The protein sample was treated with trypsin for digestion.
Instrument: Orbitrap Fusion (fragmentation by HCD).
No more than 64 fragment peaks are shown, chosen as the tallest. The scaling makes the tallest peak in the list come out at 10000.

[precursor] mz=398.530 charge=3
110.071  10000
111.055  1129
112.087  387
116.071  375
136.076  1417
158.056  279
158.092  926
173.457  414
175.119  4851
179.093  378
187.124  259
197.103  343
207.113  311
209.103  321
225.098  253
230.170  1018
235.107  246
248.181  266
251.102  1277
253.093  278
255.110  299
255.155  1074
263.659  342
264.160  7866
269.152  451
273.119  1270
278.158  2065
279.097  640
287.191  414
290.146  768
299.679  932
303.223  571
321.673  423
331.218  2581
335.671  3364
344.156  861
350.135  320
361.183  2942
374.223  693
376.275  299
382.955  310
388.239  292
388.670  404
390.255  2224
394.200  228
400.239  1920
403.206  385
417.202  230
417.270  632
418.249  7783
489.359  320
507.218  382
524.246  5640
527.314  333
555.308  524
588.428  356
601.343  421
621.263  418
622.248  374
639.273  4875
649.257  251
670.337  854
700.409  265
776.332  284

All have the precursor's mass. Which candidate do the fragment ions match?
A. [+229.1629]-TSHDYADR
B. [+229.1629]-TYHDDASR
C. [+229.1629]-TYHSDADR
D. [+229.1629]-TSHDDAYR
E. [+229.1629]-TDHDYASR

A fits best. The counts of b and y ions that match are 14 for A, 2 for B, 5 for C, 11 for D and 2 for E.

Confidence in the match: 99%
Matched peaks:
imm(H) 110.071
imm(R-NH3) 112.087
imm(Y) 136.076
y1-NH3 158.092
y1 175.119
int(SH-CO) 197.103
int(YA-CO) 207.113
int(SH) 225.098
whole tag 230.170
int(YA) 235.107
int(DY-CO) 251.102
int(HD) 253.093
b3-H2O²⁺ 269.152
y2-NH3 273.119
b3²⁺ 278.158
int(DY) 279.097
y2 290.146
a1 303.223
b1 331.218
b4²⁺ 335.671
y3-NH3 344.156
int(DYA) 350.135
y3 361.183
y6²⁺ 388.670
a2 390.255
b2-H2O 400.239
b5²⁺ 417.202
b2 418.249
y4-NH3 507.218
y4 524.246
a3 527.314
b3 555.308
y5-H2O 621.263
y5-NH3 622.248
y5 639.273
b4 670.337
y6 776.332